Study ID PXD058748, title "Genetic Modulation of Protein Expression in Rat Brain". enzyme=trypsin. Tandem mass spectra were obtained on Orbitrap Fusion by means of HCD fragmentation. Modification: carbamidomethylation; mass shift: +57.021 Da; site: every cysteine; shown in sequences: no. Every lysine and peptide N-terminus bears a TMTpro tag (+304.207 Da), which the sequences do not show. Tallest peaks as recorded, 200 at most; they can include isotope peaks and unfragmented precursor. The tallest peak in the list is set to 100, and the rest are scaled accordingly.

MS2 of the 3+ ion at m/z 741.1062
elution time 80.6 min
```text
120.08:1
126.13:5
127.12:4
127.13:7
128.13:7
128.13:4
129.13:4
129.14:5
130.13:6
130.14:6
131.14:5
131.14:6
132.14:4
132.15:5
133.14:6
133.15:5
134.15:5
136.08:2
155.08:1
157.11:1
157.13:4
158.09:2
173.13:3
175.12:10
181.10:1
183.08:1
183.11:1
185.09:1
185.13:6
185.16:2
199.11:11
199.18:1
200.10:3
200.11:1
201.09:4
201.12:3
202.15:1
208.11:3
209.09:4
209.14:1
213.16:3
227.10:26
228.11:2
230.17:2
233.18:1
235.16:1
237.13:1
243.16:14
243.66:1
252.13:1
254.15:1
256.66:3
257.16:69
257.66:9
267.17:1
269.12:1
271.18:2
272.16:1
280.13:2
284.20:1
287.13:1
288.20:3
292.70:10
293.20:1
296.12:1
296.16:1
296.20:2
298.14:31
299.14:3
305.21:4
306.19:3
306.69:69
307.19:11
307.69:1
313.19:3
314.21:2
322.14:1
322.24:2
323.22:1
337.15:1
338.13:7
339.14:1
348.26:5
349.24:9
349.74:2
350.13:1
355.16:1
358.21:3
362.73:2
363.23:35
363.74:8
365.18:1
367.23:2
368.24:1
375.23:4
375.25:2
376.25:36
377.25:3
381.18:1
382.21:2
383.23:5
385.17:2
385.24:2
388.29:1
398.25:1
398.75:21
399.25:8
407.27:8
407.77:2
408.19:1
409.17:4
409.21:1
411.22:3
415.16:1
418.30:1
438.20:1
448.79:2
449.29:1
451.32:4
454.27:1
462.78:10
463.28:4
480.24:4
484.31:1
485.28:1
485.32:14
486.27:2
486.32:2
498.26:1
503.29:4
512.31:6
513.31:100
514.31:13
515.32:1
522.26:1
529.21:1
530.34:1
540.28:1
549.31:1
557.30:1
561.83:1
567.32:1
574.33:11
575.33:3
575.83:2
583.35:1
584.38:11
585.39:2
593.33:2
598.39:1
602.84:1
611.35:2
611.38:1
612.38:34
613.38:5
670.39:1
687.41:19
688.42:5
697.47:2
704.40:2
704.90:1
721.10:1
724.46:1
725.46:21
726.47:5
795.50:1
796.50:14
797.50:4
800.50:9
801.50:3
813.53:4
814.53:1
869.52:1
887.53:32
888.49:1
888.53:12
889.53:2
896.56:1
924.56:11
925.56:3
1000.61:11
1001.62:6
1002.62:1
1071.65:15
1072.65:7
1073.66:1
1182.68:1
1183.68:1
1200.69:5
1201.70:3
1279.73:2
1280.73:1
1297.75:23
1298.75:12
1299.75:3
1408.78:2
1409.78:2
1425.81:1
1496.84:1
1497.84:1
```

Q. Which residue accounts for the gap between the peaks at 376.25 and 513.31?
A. The gap comes to 137.06. The residue that fits is histidine (H), residue mass 137.06.

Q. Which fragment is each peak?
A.
  175.12 y1
  288.20 y2
  375.23 y3
  503.29 y4
  574.33 y5
  687.41 y6
  800.50 y7
  887.53 y8
  1000.61 y9
  1071.65 y10
  1200.69 y11
  1297.75 y12
  1425.81 y13
  1496.84 y14
  376.25 b1
  513.31 b2
  257.16 b2++
  612.38 b3
  306.69 b3++
  725.46 b4
  363.23 b4++
  796.50 b5
  398.75 b5++
  924.56 b6
  462.78 b6++
  611.35 b9++
  157.11 y1-H2O
  158.09 y1-NH3
  271.18 y2-NH3
  358.21 y3-NH3
  485.28 y4-H2O
  486.27 y4-NH3
  557.30 y5-NH3
  670.39 y6-NH3
  869.52 y8-H2O
  1182.68 y11-H2O
  1279.73 y12-H2O
  1408.78 y13-NH3
  704.40 y13-H2O++
  454.27 b6-NH3++
  567.32 b8-NH3++
  602.84 b9-NH3++
  348.26 a1
  485.32 a2
  584.38 a3
  697.47 a4
  896.56 a6
  157.13 int. LA-CO
  173.13 int. IS-CO
  183.08 int. EA-H2O
  183.11 int. IS-H2O
  185.13 int. LA
  185.16 int. VL-CO
  199.11 int. PE-CO
  200.10 int. AQ
  201.09 int. EA
  201.12 int. IS
  209.09 int. PE-H2O
  209.14 int. HV-CO
  213.16 int. VL
  227.10 int. PE
  237.13 int. HV
  254.15 int. AIS-H2O
  269.12 int. AQS-H2O
  272.16 int. AIS
  280.13 int. PEA-H2O
  284.20 int. VLA
  287.13 int. AQS
  296.20 int. ISI-H2O
  298.14 int. PEA
  313.19 int. LAQ
  314.21 int. ISI
  337.15 int. QPE-H2O
  355.16 int. QPE
  385.24 int. AISI
  411.22 int. PEAI
  498.26 int. PEAIS
  305.21 intact tag
  126.13 reporter
  127.12 reporter
  127.13 reporter
  128.13 reporter
  128.13 reporter
  129.13 reporter
  129.14 reporter
  130.13 reporter
  130.14 reporter
  131.14 reporter
  131.14 reporter
  132.14 reporter
  132.15 reporter
  133.14 reporter
  133.15 reporter
  134.15 reporter
  200.11 int. PE-CO iso1
  228.11 int. PE iso1
  257.66 b2++ iso1
  299.14 int. PEA iso1
  307.19 b3++ iso1
  307.69 b3++ iso2
  363.74 b4++ iso1
  377.25 b1 iso1
  399.25 b5++ iso1
  463.28 b6++ iso1
  486.32 a2 iso1
  514.31 b2 iso1
  515.32 b2 iso2
  575.33 y5 iso1
  585.39 a3 iso1
  613.38 b3 iso1
  688.42 y6 iso1
  704.90 y13-H2O++ iso1
  726.47 b4 iso1
  797.50 b5 iso1
  801.50 y7 iso1
  888.53 y8 iso1
  889.53 y8 iso2
  925.56 b6 iso1
  1001.62 y9 iso1
  1002.62 y9 iso2
  1072.65 y10 iso1
  1073.66 y10 iso2
  1183.68 y11-H2O iso1
  1201.70 y11 iso1
  1280.73 y12-H2O iso1
  1298.75 y12 iso1
  1299.75 y12 iso2
  1409.78 y13-NH3 iso1
  1497.84 y14 iso1

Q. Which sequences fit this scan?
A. AHVLAQPEAISIIAQSLR (prob. 0.99)